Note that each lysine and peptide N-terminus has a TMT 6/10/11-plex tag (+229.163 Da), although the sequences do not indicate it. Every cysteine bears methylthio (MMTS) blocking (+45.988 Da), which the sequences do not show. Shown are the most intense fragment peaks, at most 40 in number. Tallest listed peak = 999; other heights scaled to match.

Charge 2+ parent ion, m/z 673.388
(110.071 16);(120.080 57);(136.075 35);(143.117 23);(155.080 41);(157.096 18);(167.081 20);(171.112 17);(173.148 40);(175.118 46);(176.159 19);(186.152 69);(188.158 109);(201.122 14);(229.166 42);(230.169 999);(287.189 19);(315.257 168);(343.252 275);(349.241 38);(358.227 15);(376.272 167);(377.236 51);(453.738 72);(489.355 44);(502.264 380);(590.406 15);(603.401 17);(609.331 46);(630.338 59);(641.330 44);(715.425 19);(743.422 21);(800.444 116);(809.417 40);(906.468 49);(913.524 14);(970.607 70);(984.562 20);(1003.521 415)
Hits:
  IPPGCNLK 99%
Modifications: only the fixed ones | Calculated monoisotopic mass: 1344.7663 Da | Share of listed intensity explained: 71% | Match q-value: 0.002 | Observed mass: 1344.761 Da | Order not shown by the fragments: G4-C5
Peak labels: y1+ at 376.272 | y2+ at 489.355 | y3+ at 603.401 | y5+ at 809.417 | y6+ at 906.468 | y6++ at 453.738 | y7+ at 1003.521 | y7++ at 502.264 | b1+ at 343.252 | a1+ at 315.257 | int(PG) at 155.080 | intact tag at 230.169

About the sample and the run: Organisms in this study: Mus musculus and Rattus norvegicus. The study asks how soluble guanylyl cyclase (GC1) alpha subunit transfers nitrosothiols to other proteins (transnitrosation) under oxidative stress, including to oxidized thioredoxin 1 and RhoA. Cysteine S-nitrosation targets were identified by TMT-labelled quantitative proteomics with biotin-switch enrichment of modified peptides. Enzyme: trypsin. Run on Q Exactive HF.